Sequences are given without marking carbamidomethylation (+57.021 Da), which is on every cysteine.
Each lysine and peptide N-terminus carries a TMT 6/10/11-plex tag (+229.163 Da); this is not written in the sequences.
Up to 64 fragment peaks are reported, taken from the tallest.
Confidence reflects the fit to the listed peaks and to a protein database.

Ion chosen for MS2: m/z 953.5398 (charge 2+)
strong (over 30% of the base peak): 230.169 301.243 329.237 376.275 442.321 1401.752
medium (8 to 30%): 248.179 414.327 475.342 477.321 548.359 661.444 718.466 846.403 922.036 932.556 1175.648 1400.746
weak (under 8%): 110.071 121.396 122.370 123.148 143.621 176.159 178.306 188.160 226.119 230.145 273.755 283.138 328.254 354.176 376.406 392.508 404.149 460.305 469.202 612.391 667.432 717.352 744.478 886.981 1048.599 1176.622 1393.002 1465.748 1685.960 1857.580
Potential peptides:
- VIPQGADSTM[Oxidation]LATK (high)
PTMs: oxidation on M10; Formula: C77[13C]8H146N18[15N]2O26S; Error: +0.2 ppm; Backbone bonds with an ion: 7 of 13; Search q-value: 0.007; Protein match: Nuclear pore complex protein Nup214 (Nup214, Q80U93); Residues: 1066-1079; Taxon: Mus musculus; Observed mass: 1905.065 Da; Stretches of unproven order: P3-Q4, G5-M10
Matched peaks: PQ internal at 226.119, tag ion at 230.169, PQG internal at 283.138, a1 at 301.243, b1 at 329.237, PQGA internal at 354.176, y1 at 376.275, a2 at 414.327, b2 at 442.321, PQGAD internal at 469.202, y2 at 477.321, y3 at 548.359, y4 at 661.444, b4 at 667.432, y5-CH4SO at 744.478, y7-CH4SO at 932.556, y10-CH4SO at 1175.648, y12-CH4SO at 1400.746

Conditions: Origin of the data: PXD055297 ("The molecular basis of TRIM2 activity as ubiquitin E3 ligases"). Organisms in this study: Homo sapiens and Mus musculus. Recorded for this sample: method: TMT isobaric labelling, high pH reversed-phase fractionation, nanoLC-MS/MS DDA; fraction: fraction 3. The proteins had been digested by trypsin. Fragmentation mode: HCD.